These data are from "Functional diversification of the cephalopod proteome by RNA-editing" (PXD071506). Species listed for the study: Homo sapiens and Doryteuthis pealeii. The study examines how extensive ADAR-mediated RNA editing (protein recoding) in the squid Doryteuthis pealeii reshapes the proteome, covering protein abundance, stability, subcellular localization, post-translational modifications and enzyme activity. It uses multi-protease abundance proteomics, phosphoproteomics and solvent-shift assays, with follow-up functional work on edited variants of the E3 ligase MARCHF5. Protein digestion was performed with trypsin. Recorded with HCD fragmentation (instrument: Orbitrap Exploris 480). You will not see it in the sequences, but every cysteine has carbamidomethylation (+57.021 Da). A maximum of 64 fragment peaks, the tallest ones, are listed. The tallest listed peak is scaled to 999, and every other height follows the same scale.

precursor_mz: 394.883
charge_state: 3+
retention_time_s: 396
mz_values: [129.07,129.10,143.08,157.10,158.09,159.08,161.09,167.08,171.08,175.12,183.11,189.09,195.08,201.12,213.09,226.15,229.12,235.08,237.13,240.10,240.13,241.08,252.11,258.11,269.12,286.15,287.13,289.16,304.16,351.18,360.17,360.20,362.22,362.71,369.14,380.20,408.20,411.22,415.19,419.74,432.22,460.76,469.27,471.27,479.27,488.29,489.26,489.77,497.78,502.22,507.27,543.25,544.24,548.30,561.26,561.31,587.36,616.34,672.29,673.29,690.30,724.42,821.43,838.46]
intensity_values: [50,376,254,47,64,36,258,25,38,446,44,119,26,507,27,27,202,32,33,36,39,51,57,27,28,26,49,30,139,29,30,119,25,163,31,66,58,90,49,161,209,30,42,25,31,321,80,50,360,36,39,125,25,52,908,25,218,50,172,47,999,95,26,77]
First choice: STGVNHVKANR (secure, 99%)
Modified residues: none
Chemical formula: C48H83N19O16
Intensity explained: 36%
Bond coverage: 10 of 10
Observed mass: 1181.627 Da
Peptide ends: one end was not made by the enzyme
What each peak is:
y1 175.12
y2 289.16
y3 360.20
y4 488.29
y5 587.36
y6 724.42
y6²⁺ 362.71
y7 838.46
y7²⁺ 419.74
y8²⁺ 469.27
y9²⁺ 497.78
y10²⁺ 548.30
b2 189.09
y1-NH3 158.09
y4-NH3 471.27
y7-NH3 821.43
y7-NH3²⁺ 411.22
y8-NH3²⁺ 460.76
b2-H2O 171.08
a2 161.09
internal-VNH 351.18
internal-GVNH 408.20
internal-NHVK 479.27